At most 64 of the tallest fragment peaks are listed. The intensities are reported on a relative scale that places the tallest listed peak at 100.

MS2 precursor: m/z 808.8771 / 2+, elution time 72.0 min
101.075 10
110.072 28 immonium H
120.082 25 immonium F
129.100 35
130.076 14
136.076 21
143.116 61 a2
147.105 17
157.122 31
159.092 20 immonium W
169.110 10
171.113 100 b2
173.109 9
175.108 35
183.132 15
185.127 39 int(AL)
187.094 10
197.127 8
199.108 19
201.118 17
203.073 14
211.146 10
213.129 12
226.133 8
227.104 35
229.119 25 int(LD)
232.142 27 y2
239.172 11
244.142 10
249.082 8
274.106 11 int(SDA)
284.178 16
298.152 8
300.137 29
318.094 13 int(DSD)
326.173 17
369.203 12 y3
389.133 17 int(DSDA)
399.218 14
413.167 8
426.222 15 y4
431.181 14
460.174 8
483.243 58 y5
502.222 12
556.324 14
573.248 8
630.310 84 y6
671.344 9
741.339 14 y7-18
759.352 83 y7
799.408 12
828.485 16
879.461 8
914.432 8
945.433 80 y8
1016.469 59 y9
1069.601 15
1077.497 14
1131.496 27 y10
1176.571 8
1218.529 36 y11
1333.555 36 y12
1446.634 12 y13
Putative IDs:
#1 VALDSDAWEFGGHGR	0.99
Calculated monoisotopic mass: 1615.7379 Da
Neutral mass: 1615.740 Da
Residues whose order the peaks leave open: V1-A2, G14-R15

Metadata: The sample was taken from Solanum tuberosum. Conditions of this sample: material: tuber tissue. Digested with trypsin. Recorded on Q Exactive.